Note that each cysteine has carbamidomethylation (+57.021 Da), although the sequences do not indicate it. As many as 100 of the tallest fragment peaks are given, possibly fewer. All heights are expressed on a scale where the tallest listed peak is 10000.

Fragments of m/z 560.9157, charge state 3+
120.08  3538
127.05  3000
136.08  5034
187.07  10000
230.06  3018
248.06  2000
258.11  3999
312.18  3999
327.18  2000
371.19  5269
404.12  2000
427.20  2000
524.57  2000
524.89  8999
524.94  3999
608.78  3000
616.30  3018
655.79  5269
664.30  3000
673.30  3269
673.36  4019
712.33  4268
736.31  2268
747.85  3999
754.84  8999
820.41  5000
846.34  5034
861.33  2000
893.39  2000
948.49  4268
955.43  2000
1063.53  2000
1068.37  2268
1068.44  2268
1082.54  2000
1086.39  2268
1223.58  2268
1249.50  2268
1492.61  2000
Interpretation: DAALSCDQFFVN[Deamidated]HR, tentative
Observed mass: 1679.725 Da
Peaks accounted for: [(312.18, "y2"), (427.20, "y3"), (820.41, "y6"), (655.79, "y10++"), (712.33, "y11++"), (747.85, "y12++"), (187.07, "b2"), (258.11, "b3"), (371.19, "b4"), (861.33, "b8"), (404.12, "int CDQ"), (120.08, "imm. F")]

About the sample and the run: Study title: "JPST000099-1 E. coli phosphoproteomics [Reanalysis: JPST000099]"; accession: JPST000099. The origin of the sample is Escherichia coli. Sample details: extract: phosphopeptide enrichment. For digestion, trypsin was used. Mass spectrometer used: TripleTOF 5600.